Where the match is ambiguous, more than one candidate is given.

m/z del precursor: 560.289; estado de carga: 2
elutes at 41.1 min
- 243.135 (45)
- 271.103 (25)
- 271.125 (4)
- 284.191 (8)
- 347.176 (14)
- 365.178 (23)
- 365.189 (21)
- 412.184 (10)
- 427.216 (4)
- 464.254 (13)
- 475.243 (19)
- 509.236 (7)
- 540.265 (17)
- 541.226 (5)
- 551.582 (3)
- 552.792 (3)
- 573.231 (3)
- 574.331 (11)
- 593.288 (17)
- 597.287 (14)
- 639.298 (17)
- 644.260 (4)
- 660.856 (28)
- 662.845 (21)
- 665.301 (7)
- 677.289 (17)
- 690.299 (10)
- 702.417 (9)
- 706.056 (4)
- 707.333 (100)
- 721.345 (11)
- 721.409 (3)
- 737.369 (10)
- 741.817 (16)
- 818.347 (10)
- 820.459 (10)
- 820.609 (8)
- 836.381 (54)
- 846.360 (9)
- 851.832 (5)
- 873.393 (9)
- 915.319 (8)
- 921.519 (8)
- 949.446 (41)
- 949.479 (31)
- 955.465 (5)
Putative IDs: {"GIIENEVSMK": "99%"}
Modifications: none | Share of listed intensity explained: 49% | Backbone bonds with an ion: 6 of 9 | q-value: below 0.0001 | Stretches of unproven order: G1-I2, S8-K10
Peak identities:
- 243.14: int(IE)
- 347.18: y3-H2O
- 365.19: y3
- 464.25: y4
- 475.24: y8++
- 593.29: y5
- 639.30: b6-NH3
- 690.30: y6-NH3
- 707.33: y6
- 737.37: b7-H2O
- 836.38: y7
- 949.48: y8
- 955.47: b9-H2O

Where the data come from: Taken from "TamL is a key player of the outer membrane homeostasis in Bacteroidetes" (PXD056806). The sample material stems from Flavobacterium johnsoniae. The sample: medium: CYE medium. Digested with trypsin. Instrument | timsTOF Pro.